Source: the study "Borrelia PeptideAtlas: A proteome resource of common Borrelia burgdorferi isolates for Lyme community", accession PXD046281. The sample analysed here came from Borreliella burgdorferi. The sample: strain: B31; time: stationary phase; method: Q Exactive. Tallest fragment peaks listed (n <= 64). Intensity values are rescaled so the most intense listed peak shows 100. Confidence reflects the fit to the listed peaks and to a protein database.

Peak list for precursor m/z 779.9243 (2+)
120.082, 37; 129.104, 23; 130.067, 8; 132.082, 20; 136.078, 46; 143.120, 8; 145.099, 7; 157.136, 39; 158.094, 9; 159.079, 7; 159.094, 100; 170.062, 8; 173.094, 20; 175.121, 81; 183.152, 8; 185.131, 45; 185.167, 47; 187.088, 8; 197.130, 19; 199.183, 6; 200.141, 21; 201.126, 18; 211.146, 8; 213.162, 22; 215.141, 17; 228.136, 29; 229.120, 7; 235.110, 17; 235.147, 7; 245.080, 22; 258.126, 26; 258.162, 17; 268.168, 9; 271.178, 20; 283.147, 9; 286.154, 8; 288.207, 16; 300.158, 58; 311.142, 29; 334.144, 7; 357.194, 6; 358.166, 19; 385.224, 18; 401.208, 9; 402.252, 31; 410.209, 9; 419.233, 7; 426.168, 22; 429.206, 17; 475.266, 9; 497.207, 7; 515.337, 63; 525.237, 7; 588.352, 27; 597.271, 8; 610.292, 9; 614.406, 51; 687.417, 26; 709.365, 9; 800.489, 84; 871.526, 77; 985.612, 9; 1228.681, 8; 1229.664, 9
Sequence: no reliable match
Precursor neutral mass: 1557.834 Da